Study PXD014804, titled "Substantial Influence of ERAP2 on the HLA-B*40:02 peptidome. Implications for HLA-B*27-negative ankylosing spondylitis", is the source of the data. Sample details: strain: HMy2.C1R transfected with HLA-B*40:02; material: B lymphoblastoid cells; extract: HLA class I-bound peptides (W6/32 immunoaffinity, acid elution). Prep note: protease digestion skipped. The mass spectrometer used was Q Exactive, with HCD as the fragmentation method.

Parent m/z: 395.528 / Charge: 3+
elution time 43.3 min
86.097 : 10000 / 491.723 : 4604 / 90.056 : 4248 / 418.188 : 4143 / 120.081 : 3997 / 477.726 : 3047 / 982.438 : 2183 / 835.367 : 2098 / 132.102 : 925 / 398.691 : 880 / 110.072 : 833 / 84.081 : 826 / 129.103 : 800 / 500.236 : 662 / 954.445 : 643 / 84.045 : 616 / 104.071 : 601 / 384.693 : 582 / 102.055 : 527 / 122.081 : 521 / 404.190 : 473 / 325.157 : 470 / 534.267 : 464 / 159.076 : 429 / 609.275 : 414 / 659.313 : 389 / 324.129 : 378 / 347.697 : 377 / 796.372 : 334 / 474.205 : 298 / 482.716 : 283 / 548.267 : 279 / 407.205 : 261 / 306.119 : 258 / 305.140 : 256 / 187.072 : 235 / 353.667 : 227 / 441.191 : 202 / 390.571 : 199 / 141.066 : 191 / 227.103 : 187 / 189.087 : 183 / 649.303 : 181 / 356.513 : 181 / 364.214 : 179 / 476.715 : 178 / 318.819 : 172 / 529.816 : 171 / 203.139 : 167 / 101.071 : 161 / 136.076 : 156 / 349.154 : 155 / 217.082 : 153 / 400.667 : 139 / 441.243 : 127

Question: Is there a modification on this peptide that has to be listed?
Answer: The answer is no.

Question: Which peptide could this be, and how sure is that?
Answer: GEHERPEFIA
Confidence in the match: 0.99

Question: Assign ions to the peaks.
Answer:
immonium E-H2O 84.045
immonium L/I 86.097
y1 90.056
immonium E 102.055
immonium H 110.072
immonium F 120.081
a2 159.076
b2 187.072
y2 203.139
PE internal 227.103
b5(2+) 305.140
b3-H2O 306.119
b3 324.129
b6(2+) 353.667
b7(2+) 418.188
b8-H2O(2+) 482.716
b8(2+) 491.723
b9(2+) 548.267
b5 609.275
b7 835.367
a8 954.445
b8 982.438

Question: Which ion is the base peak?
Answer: Identity of m/z 86.097: immonium L/I - the immonium ion of leucine or isoleucine.

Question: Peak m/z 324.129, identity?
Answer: Peak m/z 324.129 -> b3: the first 3 residues (GEH), charge 1+.